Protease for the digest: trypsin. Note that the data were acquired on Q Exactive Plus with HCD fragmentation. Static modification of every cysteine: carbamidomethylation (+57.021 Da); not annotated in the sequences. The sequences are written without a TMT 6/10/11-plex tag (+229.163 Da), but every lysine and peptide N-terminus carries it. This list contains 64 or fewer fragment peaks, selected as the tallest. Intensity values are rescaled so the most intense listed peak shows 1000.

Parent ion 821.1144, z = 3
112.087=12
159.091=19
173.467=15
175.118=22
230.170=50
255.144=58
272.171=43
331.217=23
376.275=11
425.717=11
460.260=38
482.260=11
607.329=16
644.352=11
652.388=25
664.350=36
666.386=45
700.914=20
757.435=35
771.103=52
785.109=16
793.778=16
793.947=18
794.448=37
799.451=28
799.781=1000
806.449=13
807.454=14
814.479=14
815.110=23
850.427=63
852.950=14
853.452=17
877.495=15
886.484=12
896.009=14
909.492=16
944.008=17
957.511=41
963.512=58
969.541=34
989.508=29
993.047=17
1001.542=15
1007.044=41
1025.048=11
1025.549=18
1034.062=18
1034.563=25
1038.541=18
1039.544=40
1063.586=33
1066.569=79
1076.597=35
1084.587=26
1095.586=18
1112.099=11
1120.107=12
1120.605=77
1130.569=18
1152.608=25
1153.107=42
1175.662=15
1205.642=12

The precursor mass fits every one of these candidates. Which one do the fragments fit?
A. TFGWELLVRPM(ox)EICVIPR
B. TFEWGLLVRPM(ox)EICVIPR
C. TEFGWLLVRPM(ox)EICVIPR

C fits best. Matching b and y ions: 17 for A, 18 for B and 21 for C.

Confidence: 0.99
Identified fragments:
* 175.118 = y_1
* 272.171 = y_2
* 644.352 = y_5
* 757.435 = y_6
* 886.484 = y_7
* 1130.569 = y_9
* 806.449 = y_13++
* 1001.542 = y_16++
* 331.217 = b_1
* 460.260 = b_2
* 607.329 = b_3
* 664.350 = b_4
* 850.427 = b_5
* 963.512 = b_6
* 1076.597 = b_7
* 1175.662 = b_8
* 666.386 = b_9++
* 852.950 = b_12++
* 909.492 = b_13++
* 989.508 = b_14++
* 1095.586 = b_16++
* 255.144 = y_2-NH3
* 1066.569 = y_9-CH4SO
* 969.541 = y_16-CH4SO++
* 799.781 = parent-CH4SO+++
* 815.110 = parent-H2O+++
* 112.087 = Imm-R-NH3
* 159.091 = Imm-W
* 230.170 = intact tag
* 853.452 = b_12++ isotope